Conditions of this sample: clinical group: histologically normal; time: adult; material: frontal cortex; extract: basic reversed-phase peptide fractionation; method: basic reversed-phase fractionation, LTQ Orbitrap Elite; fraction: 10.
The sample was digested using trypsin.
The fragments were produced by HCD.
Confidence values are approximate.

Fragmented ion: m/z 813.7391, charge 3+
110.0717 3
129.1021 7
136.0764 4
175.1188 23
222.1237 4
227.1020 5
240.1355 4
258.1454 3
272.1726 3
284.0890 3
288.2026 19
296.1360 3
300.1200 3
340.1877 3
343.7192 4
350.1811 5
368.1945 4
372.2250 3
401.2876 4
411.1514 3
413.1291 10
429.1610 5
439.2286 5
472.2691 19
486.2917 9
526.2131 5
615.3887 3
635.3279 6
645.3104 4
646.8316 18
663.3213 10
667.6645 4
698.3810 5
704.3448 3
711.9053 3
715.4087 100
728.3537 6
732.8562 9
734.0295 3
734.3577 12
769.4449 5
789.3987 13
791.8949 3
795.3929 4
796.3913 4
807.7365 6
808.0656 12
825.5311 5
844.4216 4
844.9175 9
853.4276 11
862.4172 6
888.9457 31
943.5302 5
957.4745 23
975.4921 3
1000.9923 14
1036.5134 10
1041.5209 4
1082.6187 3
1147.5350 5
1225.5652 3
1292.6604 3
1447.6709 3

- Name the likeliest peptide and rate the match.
  1. [Gln->pyro-Glu]-QKQASHAQLGDAYDQEIRELR (99%)

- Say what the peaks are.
    175.1188 y1
  288.2026 y2
  343.7192 y5²⁺
  943.5302 y7
  472.2691 y7²⁺
  1292.6604 y10
  646.8316 y10²⁺
  704.3448 y11²⁺
  732.8562 y12²⁺
  789.3987 y13²⁺
  853.4276 y14²⁺
  888.9457 y15²⁺
  957.4745 y16²⁺
  1000.9923 y17²⁺
  1036.5134 y18²⁺
  734.0295 y19³⁺
  240.1355 b2
  368.1945 b3
  439.2286 b4
  663.3213 b6
  734.3577 b7
  862.4172 b8
  975.4921 b9
  1041.5209 y8-NH3
  1447.6709 y12-NH3
  844.9175 y14-NH3²⁺
  222.1237 b2-H2O
  350.1811 b3-H2O
  645.3104 b6-H2O
  635.3279 a6
  807.7365 parent-H2O³⁺
  808.0656 parent-NH3³⁺
  296.1360 ASH internal
  110.0717 immonium H
  136.0764 immonium Y